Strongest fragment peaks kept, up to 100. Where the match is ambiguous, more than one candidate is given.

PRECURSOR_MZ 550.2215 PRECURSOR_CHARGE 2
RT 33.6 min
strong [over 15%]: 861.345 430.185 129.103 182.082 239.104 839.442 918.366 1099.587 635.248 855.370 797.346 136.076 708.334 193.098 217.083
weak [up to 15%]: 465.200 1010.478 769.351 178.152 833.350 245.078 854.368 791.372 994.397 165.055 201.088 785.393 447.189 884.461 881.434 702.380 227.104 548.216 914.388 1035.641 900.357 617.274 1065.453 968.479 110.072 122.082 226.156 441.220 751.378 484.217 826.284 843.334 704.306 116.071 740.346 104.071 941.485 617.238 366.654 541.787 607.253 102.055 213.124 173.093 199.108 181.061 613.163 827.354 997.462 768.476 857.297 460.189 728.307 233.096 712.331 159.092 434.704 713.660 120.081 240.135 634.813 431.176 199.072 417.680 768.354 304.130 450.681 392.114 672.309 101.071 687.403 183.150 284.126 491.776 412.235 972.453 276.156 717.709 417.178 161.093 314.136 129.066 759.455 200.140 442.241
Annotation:
861.345 → b7
182.082 → y1
239.104 → y2
918.366 → b8
635.248 → b5
855.370 → y7
797.346 → b7-CH4SO
136.076 → Imm-Y
708.334 → y6
217.083 → a2
465.200 → y4
833.350 → a7
245.078 → b2
854.368 → b8-CH4SO
791.372 → y7-CH4SO
447.189 → y4-H2O
227.104 → int PE
548.216 → b4
900.357 → b8-H2O
484.217 → b4-CH4SO
843.334 → b7-H2O
617.238 → b5-H2O
366.654 → b6(2+)
607.253 → a5
102.055 → Imm-E
199.108 → int PE-CO
431.176 → b7(2+)
450.681 → b8-H2O(2+)
392.114 → b3
284.126 → int PEG
314.136 → int SPE
Sequence: DEM(+15.99)RSPEGY (almost certain)
Chemical formula: C44H66N12O19S
Mass error: -0.3 ppm
Neutral mass: 1098.428 Da

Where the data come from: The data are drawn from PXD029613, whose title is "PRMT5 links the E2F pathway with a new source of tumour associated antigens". Derived from Homo sapiens. Experimental condition: strain: HCT116; material: colon cancer cells. Data were acquired on peptides that had not been treated with a protease. The spectra were recorded on Orbitrap Fusion Lumos.